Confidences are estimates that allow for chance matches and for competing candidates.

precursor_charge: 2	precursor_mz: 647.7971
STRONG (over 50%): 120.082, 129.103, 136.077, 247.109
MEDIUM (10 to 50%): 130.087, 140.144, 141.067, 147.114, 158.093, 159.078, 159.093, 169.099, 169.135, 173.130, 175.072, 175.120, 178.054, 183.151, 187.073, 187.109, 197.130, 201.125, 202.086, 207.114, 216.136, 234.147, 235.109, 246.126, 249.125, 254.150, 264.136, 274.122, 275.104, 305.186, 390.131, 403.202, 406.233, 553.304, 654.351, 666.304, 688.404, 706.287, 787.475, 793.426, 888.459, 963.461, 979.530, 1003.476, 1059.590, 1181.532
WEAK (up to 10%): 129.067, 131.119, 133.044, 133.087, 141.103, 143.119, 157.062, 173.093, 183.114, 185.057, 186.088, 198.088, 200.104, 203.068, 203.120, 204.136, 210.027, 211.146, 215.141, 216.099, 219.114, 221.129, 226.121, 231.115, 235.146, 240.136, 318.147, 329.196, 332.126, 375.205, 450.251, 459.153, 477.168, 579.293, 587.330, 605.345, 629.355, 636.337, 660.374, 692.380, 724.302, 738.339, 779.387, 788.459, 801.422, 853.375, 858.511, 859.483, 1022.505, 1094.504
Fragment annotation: 136.077 = immonium Y | 120.082 = immonium F | 129.103 = y1-H2O | 234.147 = y2 | 147.114 = y1 | 654.351 = y6 | 406.233 = y4 | 305.186 = y3 | 275.104 = b2-NH3 | 553.304 = y5 | 264.136 = a2 | 130.087 = y1-NH3 | 274.122 = b2-H2O | 390.131 = b3-NH3 | 1003.476 = y9 | 888.459 = y8 | 216.136 = y2-H2O | 477.168 = b4-NH3 | 724.302 = b6-H2O | 801.422 = y7 | 636.337 = y6-H2O
Leading candidate: QYDSFTFTASK - 90%
Modified residues: none | Chemical formula: C59H83N13O20 | Mass error: -6.2 ppm | Precursor neutral mass: 1293.580 Da

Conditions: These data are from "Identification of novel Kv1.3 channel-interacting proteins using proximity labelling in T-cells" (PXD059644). Biological source: Homo sapiens. Sample details: strain: Jurkat clone E6-1; material: cells; medium: RPMI-1640 with 10% FBS. Proteolysis: trypsin. The instrument used was Q Exactive. The peak lists were processed by MaxQuant, which moves fragments of known charge to their 1+ m/z.